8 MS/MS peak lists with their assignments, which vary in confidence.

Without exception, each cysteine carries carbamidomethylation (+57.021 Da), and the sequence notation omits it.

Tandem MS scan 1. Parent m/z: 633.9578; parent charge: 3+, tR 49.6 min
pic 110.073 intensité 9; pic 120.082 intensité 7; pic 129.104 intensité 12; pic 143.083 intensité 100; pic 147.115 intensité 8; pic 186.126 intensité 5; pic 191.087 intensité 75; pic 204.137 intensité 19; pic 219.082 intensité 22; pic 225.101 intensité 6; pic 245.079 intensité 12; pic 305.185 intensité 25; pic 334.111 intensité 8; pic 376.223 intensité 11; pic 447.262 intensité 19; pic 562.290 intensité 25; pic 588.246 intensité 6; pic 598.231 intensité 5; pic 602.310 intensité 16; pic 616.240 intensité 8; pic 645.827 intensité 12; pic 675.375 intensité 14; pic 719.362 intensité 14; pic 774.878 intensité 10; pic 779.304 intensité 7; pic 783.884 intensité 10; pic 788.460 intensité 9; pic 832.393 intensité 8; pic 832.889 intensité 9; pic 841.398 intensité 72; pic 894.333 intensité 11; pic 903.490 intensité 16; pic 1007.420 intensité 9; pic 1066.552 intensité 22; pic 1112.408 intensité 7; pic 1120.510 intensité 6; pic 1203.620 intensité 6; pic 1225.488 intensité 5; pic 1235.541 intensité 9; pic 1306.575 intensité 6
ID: SMDEFSHYDLLDAATGK
Assignment confidence: secure, 99%
PTMs: none
Backbone bonds with an ion: 15 of 16
Protein: Lysyl oxidase homolog 1 (LOXL1, Q08397)
Precursor neutral mass: 1898.852 Da
Annotation:
110.07	imm. H
120.08	imm. F
129.10	y(1)-H2O
143.08	internal AA
147.12	y(1)
186.13	y(2)-H2O
191.09	a(2)
204.14	y(2)
219.08	b(2)
225.10	internal SH
245.08	internal DE
305.19	y(3)
334.11	b(3)
376.22	y(4)
447.26	y(5)
562.29	y(6)
602.31	y(11)^2
645.83	y(12)^2
675.38	y(7)
719.36	y(13)^2
774.88	y(14)-H2O^2
783.88	y(14)^2
788.46	y(8)
832.39	y(15)-H2O^2
832.89	y(15)-NH3^2
841.40	y(15)^2
903.49	y(9)
1066.55	y(10)
1112.41	b(9)
1203.62	y(11)
1225.49	b(10)

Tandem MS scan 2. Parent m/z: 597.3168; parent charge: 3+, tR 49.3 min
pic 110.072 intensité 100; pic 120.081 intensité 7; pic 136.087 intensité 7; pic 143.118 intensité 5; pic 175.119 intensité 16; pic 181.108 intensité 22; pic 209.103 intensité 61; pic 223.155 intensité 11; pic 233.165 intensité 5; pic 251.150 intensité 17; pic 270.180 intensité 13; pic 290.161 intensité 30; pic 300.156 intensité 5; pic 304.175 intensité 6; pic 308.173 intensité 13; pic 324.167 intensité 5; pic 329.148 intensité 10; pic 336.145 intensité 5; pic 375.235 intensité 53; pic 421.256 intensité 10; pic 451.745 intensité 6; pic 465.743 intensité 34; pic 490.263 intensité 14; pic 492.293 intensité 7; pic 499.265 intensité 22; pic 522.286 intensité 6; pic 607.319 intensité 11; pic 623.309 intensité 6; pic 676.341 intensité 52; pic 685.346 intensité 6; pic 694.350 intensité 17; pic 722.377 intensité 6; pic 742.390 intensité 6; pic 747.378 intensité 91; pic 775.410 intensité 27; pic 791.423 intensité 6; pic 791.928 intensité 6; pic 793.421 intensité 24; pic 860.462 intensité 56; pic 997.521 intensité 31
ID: HAVLADSVHLAWDLSR
Assignment confidence: secure, 99%
PTMs: none
Backbone bonds with an ion: 13 of 15
Protein: Protein Mis18-beta (OIP5, O43482)
Precursor neutral mass: 1788.929 Da
Annotation:
110.07	imm. H
175.12	y(1)
181.11	a(2)
209.10	b(2)
223.16	internal HL-CO
251.15	internal HL
290.16	b(3)-H2O
300.16	internal LAD
308.17	b(3)
324.17	internal SVH
375.24	y(3)
421.26	b(4)
465.74	b(9)^2
490.26	y(4)
492.29	b(5)
499.27	y(8)^2
522.29	b(10)^2
607.32	b(6)
676.34	y(5)
685.35	y(12)^2
694.35	b(7)
747.38	y(6)
775.41	b(8)-H2O
791.42	y(14)^2
791.93	y(14)^2 isotope
793.42	b(8)
860.46	y(7)
997.52	y(8)

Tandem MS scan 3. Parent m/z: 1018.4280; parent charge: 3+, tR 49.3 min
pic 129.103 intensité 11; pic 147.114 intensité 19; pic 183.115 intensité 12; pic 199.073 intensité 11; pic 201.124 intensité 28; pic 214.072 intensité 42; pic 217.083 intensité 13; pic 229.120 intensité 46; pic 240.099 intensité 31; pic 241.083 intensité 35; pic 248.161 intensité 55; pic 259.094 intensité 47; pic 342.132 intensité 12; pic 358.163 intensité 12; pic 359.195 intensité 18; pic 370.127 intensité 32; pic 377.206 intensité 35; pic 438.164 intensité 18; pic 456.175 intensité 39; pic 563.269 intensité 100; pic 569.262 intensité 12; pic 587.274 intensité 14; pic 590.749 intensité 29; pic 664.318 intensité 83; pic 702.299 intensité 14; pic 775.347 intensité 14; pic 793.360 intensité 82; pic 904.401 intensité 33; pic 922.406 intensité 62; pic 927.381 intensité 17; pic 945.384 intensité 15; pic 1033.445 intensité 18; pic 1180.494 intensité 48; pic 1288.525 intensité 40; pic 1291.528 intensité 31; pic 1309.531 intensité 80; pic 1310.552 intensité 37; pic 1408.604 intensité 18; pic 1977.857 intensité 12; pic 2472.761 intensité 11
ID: KEQSELDQDLDDVEEVEEEETGEETK isolated at M+1
Assignment confidence: uncertain, 40%
Close rivals: KEQSELDQ[Deamidated]DLDDVEEVEEEETGEETK (outside chance, 25%); KEQ[Deamidated]SELDQDLDDVEEVEEEETGEETK (outside chance, 20%)
Protein: Nucleosome assembly protein 1-like 1 (NAP1L1, P55209)
Precursor neutral mass: 3052.262 Da (M+1 peak)
Annotation (best match):
129.10	y(1)-H2O
147.11	y(1)
199.07	internal SE-H2O
201.12	internal LD-CO
217.08	internal SE
229.12	internal LD
241.08	internal EE-H2O
248.16	y(2)
259.09	internal EE
358.16	internal ELD
359.20	y(3)-H2O
377.21	y(3)
563.27	y(5)
590.75	y(10)^2
664.32	y(6)
775.35	y(7)-H2O
793.36	y(7)
904.40	y(8)-H2O
922.41	y(8)
1033.45	y(9)-H2O
1180.49	y(10)
1408.60	y(12)

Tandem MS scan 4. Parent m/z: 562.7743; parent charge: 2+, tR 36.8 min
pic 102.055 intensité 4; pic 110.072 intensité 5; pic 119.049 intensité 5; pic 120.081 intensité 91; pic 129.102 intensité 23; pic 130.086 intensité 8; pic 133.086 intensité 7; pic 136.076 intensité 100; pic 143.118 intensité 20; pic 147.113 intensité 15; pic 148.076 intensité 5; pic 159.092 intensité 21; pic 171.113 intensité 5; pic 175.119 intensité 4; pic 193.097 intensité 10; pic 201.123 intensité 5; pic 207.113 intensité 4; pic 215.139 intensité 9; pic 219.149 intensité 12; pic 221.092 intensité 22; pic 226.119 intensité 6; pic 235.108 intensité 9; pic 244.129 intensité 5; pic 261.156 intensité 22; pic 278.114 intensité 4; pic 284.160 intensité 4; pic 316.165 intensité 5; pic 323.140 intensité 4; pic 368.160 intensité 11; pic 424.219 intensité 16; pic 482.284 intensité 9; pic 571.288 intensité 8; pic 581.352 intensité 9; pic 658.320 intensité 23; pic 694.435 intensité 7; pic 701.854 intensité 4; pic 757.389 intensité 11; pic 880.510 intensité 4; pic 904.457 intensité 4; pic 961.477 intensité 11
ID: YGFVSFYNK
Assignment confidence: secure, 99%
PTMs: none
Backbone bonds with an ion: 8 of 8
Protein: Nucleolysin TIAR (TIAL1, Q01085)
Precursor neutral mass: 1123.534 Da
Annotation:
120.08	imm. F
129.10	y(1)-H2O
130.09	y(1)-NH3
136.08	imm. Y
147.11	y(1)
193.10	a(2)
207.11	internal SF-CO
221.09	b(2)
235.11	internal SF
244.13	y(2)-NH3
261.16	y(2)
278.11	internal YN
368.16	b(3)
424.22	y(3)
571.29	y(4)
658.32	y(5)
757.39	y(6)
904.46	y(7)
961.48	y(8)

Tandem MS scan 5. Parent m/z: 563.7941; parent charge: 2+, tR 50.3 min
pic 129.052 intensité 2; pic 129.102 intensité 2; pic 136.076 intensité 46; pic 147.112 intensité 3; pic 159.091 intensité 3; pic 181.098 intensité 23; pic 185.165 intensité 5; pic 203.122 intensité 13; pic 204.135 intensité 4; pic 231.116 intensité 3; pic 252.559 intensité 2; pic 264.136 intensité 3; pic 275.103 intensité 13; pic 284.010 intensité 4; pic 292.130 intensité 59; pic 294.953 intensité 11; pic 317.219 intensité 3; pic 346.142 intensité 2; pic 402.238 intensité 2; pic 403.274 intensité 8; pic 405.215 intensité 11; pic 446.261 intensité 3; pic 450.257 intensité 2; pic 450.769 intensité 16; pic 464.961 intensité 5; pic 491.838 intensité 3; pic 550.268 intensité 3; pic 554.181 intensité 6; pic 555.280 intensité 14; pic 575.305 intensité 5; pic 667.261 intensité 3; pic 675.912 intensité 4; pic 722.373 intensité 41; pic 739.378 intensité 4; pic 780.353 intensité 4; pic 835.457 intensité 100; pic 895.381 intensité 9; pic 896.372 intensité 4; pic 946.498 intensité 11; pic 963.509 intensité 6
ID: YQLFEELGK
Assignment confidence: secure, 99%
PTMs: none
Backbone bonds with an ion: 8 of 8
Precursor neutral mass: 1125.574 Da
Annotation:
129.10	y(1)-H2O
136.08	imm. Y
147.11	y(1)
204.14	y(2)
264.14	a(2)
275.10	b(2)-NH3
292.13	b(2)
317.22	y(3)
405.22	b(3)
446.26	y(4)
555.28	parent-NH3^2
575.31	y(5)
722.37	y(6)
835.46	y(7)
946.50	y(8)-NH3
963.51	y(8)

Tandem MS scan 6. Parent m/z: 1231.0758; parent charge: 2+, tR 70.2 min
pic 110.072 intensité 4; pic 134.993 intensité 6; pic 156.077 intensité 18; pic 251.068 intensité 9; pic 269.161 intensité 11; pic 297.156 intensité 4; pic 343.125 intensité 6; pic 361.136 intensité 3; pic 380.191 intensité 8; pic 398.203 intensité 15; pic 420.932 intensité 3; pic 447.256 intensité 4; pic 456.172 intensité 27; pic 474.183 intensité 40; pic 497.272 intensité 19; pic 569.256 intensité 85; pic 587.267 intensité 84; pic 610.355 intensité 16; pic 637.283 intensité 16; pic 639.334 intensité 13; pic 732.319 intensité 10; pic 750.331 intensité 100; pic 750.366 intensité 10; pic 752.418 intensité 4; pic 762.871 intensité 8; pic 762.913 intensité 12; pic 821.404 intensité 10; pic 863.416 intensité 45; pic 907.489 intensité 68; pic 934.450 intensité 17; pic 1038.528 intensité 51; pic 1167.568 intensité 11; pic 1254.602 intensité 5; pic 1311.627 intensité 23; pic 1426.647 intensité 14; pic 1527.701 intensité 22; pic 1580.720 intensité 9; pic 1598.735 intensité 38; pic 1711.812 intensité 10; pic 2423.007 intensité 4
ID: [Acetyl]-ASGDTLYIATDGSEMPAEIVELH
Assignment confidence: secure, 99%
PTMs: acetylation on the N-terminus
Backbone bonds with an ion: 16 of 22
Protein: Transcriptional repressor protein YY1 (YY1, P25490)
Precursor neutral mass: 2460.137 Da
Annotation:
110.07	imm. H
156.08	y(1)
269.16	y(2)
361.14	internal SGDT
380.19	y(3)-H2O
398.20	y(3)
456.17	b(5)-H2O
474.18	b(5)
497.27	y(4)
569.26	b(6)-H2O
587.27	b(6)
610.36	y(5)
639.33	internal PAEIVE
732.32	b(7)-H2O
750.33	b(7)
863.42	b(8)
907.49	y(8)
934.45	b(9)
1038.53	y(9)
1167.57	y(10)
1254.60	y(11)
1311.63	y(12)
1426.65	y(13)
1527.70	y(14)
1580.72	y(15)-H2O
1598.74	y(15)
1711.81	y(16)

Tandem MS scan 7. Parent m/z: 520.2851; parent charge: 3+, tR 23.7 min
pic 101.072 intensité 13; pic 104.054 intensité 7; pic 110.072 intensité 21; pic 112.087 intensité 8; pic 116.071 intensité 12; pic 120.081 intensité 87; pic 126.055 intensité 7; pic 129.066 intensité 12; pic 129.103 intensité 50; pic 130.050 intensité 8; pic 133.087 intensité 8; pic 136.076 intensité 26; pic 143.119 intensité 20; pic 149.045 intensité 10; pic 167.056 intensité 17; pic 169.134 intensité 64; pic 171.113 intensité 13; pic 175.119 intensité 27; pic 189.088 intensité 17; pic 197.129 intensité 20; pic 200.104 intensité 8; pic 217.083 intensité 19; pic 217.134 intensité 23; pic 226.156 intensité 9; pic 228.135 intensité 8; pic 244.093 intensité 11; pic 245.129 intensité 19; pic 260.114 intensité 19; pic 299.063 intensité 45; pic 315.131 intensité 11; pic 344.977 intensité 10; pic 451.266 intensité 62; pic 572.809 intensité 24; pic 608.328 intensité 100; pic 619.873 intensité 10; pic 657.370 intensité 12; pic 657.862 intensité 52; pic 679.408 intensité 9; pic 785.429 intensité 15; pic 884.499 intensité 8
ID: FPVAGADVQTLRER
Assignment confidence: probable, 90%
PTMs: none
Backbone bonds with an ion: 5 of 13
Protein: Sulfhydryl oxidase 1 (QSOX1, O00391)
Precursor neutral mass: 1557.833 Da
Annotation:
101.07	imm. Q
112.09	imm. R-NH3
120.08	imm. F
129.07	internal AG
143.12	internal VA-CO
169.13	internal PV-CO
171.11	internal VA
175.12	y(1)
197.13	internal PV
200.10	internal AGA
217.13	a(2)
228.14	internal VQ
244.09	internal GAD
245.13	b(2)
315.13	internal AGAD
451.27	y(7)^2
572.81	y(10)^2
608.33	y(11)^2
657.37	y(5)-NH3
657.86	y(12)^2
785.43	y(6)-NH3
884.50	y(7)-NH3

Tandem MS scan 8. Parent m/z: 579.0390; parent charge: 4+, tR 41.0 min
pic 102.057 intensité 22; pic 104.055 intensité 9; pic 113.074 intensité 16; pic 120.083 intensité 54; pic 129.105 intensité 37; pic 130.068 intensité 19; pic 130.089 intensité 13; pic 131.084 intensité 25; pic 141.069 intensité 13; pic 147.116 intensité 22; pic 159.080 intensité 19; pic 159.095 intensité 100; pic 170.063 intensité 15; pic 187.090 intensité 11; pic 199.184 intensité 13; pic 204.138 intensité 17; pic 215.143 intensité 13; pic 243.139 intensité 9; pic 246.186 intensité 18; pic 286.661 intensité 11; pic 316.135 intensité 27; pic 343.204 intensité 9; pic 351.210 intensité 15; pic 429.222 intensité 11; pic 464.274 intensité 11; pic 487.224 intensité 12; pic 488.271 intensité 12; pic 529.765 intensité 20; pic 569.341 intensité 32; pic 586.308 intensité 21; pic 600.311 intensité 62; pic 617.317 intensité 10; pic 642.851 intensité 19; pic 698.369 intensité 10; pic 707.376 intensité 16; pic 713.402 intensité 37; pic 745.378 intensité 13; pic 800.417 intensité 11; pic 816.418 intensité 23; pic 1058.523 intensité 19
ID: GGKEDLIWELLNQAQEHFGK isolated at M+1
Assignment confidence: probable, 90%
PTMs: none
Backbone bonds with an ion: 14 of 19
Protein: Serotransferrin (TF, P02787)
Precursor neutral mass: 2312.127 Da (M+1 peak)
Annotation:
102.06	imm. E
113.07	b(3)-H2O^2
120.08	imm. F
129.11	y(1)-H2O
130.09	y(1)-NH3
147.12	y(1)
159.10	imm. W
204.14	y(2)
351.21	y(3)
429.22	internal IWE
487.22	b(5)
488.27	y(4)
529.77	y(9)^2
586.31	y(10)^2
600.31	b(6)
617.32	y(5)
642.85	y(11)^2
698.37	y(12)-H2O^2
707.38	y(12)^2
713.40	b(7)
745.38	y(6)
800.42	y(13)^2
816.42	y(7)
1058.52	y(9)

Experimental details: The sample analysed here came from Homo sapiens. Note that fragmentation was by HCD.